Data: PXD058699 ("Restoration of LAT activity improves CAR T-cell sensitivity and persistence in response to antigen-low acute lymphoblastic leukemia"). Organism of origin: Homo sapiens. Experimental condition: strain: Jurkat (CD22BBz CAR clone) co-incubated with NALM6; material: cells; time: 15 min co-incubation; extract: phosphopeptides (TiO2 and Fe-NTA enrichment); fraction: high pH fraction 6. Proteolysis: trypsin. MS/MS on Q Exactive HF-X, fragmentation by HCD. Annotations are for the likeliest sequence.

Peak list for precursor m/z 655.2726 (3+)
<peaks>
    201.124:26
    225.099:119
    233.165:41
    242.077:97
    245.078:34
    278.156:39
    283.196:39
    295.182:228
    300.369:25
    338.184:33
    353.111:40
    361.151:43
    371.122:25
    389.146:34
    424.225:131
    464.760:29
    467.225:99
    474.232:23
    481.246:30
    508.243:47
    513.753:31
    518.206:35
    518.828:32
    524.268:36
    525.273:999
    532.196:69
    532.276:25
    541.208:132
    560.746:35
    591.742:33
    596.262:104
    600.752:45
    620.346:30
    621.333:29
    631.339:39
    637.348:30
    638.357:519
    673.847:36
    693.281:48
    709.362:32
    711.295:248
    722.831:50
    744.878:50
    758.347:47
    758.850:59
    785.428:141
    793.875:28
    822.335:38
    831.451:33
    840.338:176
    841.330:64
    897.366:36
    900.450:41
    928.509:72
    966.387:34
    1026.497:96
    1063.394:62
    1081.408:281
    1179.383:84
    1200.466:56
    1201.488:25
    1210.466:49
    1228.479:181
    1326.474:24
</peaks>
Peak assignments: 201.124 [int(SL)]; 225.099 [b2]; 245.078 [int(ED)]; 278.156 [y2-NH3]; 295.182 [y2]; 338.184 [b3]; 424.225 [y3]; 467.225 [b4]; 508.243 [y4-NH3]; 513.753 [y9-H3PO4++]; 525.273 [y4]; 541.208 [b10-H3PO4++]; 596.262 [b5]; 620.346 [y5-H2O]; 621.333 [y5-NH3]; 638.357 [y5]; 693.281 [b6-H2O]; 711.295 [b6]; 785.428 [y6]; 822.335 [b7-H2O]; 840.338 [b7]; 897.366 [b8]; 900.450 [y7]; 966.387 [b9-H3PO4]; 1026.497 [y9-H3PO4]; 1081.408 [b10-H3PO4]; 1179.383 [b10]; 1228.479 [b11-H3PO4]
First choice: HSLEEDEGS(ph)DFITENR(+6) (confidence 99%)
Theoretical neutral mass: 1962.7940 Da | Mass error: +1.0 ppm | Intensity explained: 73% | From protein: Gamma-taxilin (TXLNG, Q9NUQ3) | Protein positions: 78-93 | Order not shown by the fragments: H1-S2, N15-R16